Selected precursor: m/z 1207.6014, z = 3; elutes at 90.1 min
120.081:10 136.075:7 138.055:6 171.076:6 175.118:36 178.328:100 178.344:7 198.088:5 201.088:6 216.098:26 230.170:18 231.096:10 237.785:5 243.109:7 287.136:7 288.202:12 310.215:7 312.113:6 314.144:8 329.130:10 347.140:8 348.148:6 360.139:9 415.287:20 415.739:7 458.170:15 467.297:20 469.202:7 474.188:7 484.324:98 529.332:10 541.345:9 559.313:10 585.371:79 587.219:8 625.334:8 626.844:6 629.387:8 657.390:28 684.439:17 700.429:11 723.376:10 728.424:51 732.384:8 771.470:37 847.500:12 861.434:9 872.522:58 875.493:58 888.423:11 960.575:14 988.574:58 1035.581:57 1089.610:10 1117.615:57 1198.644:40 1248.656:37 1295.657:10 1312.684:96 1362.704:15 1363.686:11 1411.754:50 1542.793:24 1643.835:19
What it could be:
1. GK(tmt)NQAFIEMNTEEAANTMVNYYTSVTPVLR (prob. 0.99)
Elemental formula: C155[13C]4H251N40[15N]O51S2; Precursor mass error: -0.8 ppm; Matched intensity: 83%; Bonds covered: 23 of 29; Protein's organism: Homo sapiens; Measured neutral mass: 3619.782 Da; Order not fixed by the main ion series: G1-K2, E12-N16, P27-V28
Peak assignments:
- 484.32: y4
- 1312.68: y11
- 585.37: y5
- 875.49: b6
- 988.57: b7
- 872.52: y8
- 1117.62: b8
- 1035.58: y9
- 728.42: b5
- 1411.75: y12
- 1198.64: y10
- 771.47: y7
- 1248.66: b9
- 175.12: y1
- 657.39: b4
- 216.10: int NT
- 1542.79: y13
- 415.29: b2
- 467.30: y4-NH3
- 1643.84: y14
- 230.17: tag ion
- 684.44: y6
- 1362.70: b10
- 960.58: a7
- 847.50: a6
- 288.20: y2
- 888.42: b14-NH3++
- 700.43: a5
- 120.08: imm. F
- 723.38: b11-H2O++
- 529.33: b3
- 231.10: int TE
- 1295.66: y11-NH3
- 559.31: b8++
- 360.14: int TEE
- 347.14: int MNT
- 314.14: int NQA
- 732.38: b11++
- 287.14: int ANT
- 243.11: int NQ
- 310.22: int PVL
- 136.08: imm. Y
- 201.09: int EA
- 198.09: int NT-H2O

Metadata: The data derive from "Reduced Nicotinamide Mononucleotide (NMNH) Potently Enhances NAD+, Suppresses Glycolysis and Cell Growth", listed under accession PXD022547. Biological source: Homo sapiens. Sample conditions: material: cultured cells. The protein sample was treated with trypsin for digestion. Run on Orbitrap Fusion Lumos, fragmented with HCD.